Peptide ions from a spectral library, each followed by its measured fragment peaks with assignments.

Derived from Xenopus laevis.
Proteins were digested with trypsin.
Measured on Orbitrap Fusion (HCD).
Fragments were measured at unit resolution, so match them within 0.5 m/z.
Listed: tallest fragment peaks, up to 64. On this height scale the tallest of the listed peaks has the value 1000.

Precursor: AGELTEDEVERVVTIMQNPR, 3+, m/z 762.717
129.11 | 126 = b2+
130.12 | 32
147.02 | 20
187.17 | 97
197.16 | 25
199.24 | 19
215.07 | 43
230.11 | 40 = a3+
243.12 | 49
258.05 | 265 = b3+
259.05 | 41
272.16 | 42 = y2+
300.23 | 28
326.20 | 40
343.13 | 53
359.09 | 19
369.09 | 23
371.16 | 43 = b4+
427.11 | 23
454.23 | 18
456.37 | 18
514.26 | 45 = y4+
570.39 | 25
607.18 | 30
615.38 | 31 = b11++
645.36 | 87 = y5+
650.43 | 38
665.01 | 36 = b12++
671.71 | 36
721.46 | 80 = y12++
758.37 | 75 = y6+
777.07 | 61 = y13-H2O++
786.10 | 144 = y13++
786.93 | 45
799.01 | 45
843.58 | 263 = y14++
844.38 | 92
847.64 | 39
859.44 | 181 = y7+
860.38 | 105 = y7+ isotope
899.44 | 43
908.15 | 425 = y15++
908.94 | 167
937.10 | 57
950.02 | 93
958.76 | 1000 = y16++
959.51 | 428
1006.61 | 58
1015.26 | 288 = y17++
1016.09 | 180
1058.50 | 26
1070.76 | 50
1079.96 | 47
1108.24 | 39 = y19++
1109.10 | 41
1113.68 | 25
1175.85 | 20
1193.65 | 31
1220.35 | 20
1249.41 | 19
1257.17 | 19
1264.04 | 31
1301.68 | 17
1428.44 | 26
Assignment confidence: high

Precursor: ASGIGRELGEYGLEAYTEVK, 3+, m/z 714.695
129.06 | 570 = y1-H2O+
136.05 | 834 = Y immonium
143.12 | 252
147.18 | 261 = y1+
159.07 | 288 = b2+
183.15 | 304
200.16 | 231
201.13 | 250
213.10 | 257
226.20 | 242
235.17 | 261
244.13 | 623
300.19 | 137
312.18 | 205
343.14 | 202
344.10 | 175
367.23 | 174
378.90 | 134
465.39 | 177
474.80 | 593
476.17 | 369 = y4+
477.25 | 185
495.71 | 191
497.38 | 181
506.55 | 170
530.13 | 153
559.40 | 180
579.27 | 169
588.27 | 206
589.20 | 161
629.69 | 211
639.31 | 288 = y5+
640.29 | 181
647.52 | 226
670.26 | 210
692.40 | 204 = y6-H2O+
710.41 | 467 = y6+
711.28 | 278 = y6+ isotope
781.07 | 407
784.32 | 490 = b8+
831.60 | 943
839.37 | 535 = y7+
840.37 | 379
852.34 | 255
857.95 | 304
888.52 | 464
936.61 | 1000
948.57 | 344
949.55 | 283
970.53 | 583 = b10+
971.49 | 287 = b10+ isotope
992.85 | 391 = y18++
1010.27 | 168
1011.54 | 108
1032.73 | 114
1036.54 | 112
1044.31 | 101
1117.55 | 130
1118.61 | 117
1190.53 | 350 = b12+
1191.54 | 234 = b12+ isotope
1192.68 | 129
1194.14 | 116
1303.68 | 111 = b13+
Assignment confidence: high